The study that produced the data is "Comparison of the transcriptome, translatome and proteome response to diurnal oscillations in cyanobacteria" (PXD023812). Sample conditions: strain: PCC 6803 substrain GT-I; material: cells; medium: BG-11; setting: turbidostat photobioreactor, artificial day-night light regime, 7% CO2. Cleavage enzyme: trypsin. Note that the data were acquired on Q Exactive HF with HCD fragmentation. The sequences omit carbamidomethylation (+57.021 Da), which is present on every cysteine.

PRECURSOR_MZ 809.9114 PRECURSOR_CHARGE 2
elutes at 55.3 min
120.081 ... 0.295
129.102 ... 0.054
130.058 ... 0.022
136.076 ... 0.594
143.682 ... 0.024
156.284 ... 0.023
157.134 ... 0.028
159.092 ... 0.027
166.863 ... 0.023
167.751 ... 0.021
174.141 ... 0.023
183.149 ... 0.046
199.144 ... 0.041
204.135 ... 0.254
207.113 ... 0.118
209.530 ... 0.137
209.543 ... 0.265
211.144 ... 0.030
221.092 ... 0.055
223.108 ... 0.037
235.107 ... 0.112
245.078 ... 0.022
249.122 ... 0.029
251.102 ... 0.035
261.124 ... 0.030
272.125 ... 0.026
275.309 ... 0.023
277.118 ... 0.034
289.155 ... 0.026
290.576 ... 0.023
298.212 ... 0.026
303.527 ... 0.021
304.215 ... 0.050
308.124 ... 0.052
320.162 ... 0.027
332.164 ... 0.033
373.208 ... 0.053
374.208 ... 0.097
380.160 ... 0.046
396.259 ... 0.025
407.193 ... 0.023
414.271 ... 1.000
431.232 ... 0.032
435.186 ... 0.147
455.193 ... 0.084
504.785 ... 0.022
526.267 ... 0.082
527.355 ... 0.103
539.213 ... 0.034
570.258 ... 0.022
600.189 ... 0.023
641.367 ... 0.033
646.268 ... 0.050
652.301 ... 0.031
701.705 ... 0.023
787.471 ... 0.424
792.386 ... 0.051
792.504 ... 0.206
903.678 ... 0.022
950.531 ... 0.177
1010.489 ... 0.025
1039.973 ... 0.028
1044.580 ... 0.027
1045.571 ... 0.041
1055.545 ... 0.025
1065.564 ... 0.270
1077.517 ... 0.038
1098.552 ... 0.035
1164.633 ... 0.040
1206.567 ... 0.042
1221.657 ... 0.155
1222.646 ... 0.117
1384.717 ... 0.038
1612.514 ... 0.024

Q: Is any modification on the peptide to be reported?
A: No, nothing to report.

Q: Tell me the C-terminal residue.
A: K, lysine.

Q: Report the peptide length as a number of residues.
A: Number of residues: 14.

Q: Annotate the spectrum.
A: 204.135 is y2 +GK; 414.271 is y4 +PI; 527.355 is y5 +L; 787.471 is y7 +PY; 950.531 is y8 +Y; 1065.564 is y9 +D; 1164.633 is y10 +V; 1221.657 is y11 +G; 1384.717 is y12 +Y; 235.107 is b2 +FS; 455.193 is b4 +YG; 129.102 is y1-H2O; 396.259 is y4-H2O; 380.160 is b3-H2O; 207.113 is a2; 183.149 is int(LP-CO); 211.144 is int(LP); 221.092 is int(YG); 223.108 is int(SY-CO); 251.102 is int(SY); 261.124 is int(YP); 272.125 is int(GVD); 308.124 is int(SYG); 320.162 is int(YGV); 374.208 is int(PYL); 407.193 is int(SYGV); 435.186 is int(YGVD); 539.213 is int(DYPY); 641.367 is int(PYLPIG); 120.081 is Imm-F; 136.076 is Imm-Y

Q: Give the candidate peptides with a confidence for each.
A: FSYGVDYPYLPIGK, confident, 99%

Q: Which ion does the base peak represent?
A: Identity of m/z 414.271: y4 - the last 4 residues (PIGK), charge 1+.